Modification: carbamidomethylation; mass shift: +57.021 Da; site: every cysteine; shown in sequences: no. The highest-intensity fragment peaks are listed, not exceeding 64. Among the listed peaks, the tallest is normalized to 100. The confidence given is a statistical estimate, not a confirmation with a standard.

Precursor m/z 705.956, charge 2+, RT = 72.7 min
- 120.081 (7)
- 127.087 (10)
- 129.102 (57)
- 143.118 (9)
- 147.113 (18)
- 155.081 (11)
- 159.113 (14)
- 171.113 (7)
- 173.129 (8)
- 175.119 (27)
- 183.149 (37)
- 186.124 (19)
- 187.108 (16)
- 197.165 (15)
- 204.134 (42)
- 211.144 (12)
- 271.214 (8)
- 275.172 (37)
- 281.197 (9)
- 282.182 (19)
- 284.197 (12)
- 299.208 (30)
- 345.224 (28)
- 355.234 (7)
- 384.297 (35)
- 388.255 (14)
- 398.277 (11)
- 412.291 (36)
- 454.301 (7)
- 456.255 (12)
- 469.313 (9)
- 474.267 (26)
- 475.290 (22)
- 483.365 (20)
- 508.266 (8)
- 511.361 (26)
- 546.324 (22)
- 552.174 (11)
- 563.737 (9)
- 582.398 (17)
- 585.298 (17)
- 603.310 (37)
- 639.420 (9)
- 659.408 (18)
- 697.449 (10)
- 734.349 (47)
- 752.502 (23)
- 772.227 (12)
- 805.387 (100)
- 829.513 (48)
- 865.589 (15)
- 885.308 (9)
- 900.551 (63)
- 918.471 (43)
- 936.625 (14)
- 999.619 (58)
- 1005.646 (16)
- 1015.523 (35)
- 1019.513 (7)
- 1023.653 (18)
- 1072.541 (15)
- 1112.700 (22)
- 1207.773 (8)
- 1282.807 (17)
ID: KGLIVAGLLASLAGK (0.99)
Modifications: none | Bonds covered: 14 of 14 | Taxon: Dehalobacter restrictus
Ions assigned: 147.11 is y1; 204.13 is y2; 275.17 is y3; 388.26 is y4; 475.29 is y5; 546.32 is y6; 659.41 is y7; 829.51 is y9; 900.55 is y10; 999.62 is y11; 1112.70 is y12; 1282.81 is y14; 186.12 is b2; 299.21 is b3; 412.29 is b4; 511.36 is b5; 582.40 is b6; 639.42 is b7; 752.50 is b8; 865.59 is b9; 936.63 is b10; 1023.65 is b11; 1207.77 is b13; 129.10 is y1-H2O; 187.11 is y2-NH3; 281.20 is b3-H2O; 282.18 is b3-NH3; 1005.65 is b11-H2O; 271.21 is a3; 384.30 is a4; 483.37 is a5; 697.45 is p-NH3(2+); 143.12 is int(GL-CO); 171.11 is int(GL); 284.20 is int(GLI); 355.23 is int(AGLL)

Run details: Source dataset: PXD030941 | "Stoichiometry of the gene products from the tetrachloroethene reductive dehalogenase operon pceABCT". Sample: Dehalobacter restrictus. The proteins had been digested by trypsin. Spectra were acquired by HCD fragmentation; the instrument was Orbitrap Exploris 480.